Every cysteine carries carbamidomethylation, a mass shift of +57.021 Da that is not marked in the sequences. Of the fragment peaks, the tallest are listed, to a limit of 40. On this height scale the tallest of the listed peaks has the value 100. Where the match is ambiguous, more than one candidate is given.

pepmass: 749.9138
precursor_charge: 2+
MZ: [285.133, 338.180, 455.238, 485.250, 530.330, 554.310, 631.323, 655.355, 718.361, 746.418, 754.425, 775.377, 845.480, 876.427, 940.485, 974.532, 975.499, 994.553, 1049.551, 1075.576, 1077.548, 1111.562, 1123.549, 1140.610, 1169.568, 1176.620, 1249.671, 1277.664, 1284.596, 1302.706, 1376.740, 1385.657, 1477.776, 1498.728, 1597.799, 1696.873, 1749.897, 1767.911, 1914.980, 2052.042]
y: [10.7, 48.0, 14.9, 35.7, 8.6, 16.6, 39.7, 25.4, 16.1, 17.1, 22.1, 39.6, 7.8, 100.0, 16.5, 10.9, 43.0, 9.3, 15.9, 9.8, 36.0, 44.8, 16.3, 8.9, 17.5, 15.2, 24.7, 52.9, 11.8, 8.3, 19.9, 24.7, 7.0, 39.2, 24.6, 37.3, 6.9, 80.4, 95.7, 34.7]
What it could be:
  PVNLTEVTTLQQR, probability 0.85
Mods: none; Chemical formula: C64H111N19O22; Theoretical neutral mass: 1497.8151 Da; Mass error: -1.4 ppm; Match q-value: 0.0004; Organism: Homo sapiens; Precursor neutral mass: 1497.813 Da
Ions assigned: y6+ (746.418); y7+ (845.480); y8+ (974.532); y9+ (1075.576); y11+ (1302.706)

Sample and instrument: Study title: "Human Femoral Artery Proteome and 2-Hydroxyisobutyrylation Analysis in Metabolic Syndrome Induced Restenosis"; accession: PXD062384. Taxon: Homo sapiens. Digestion enzyme: trypsin. Analysis was carried out on timsTOF Pro. Fragment m/z values are singly charged equivalents where a charge could be assigned, and as recorded otherwise.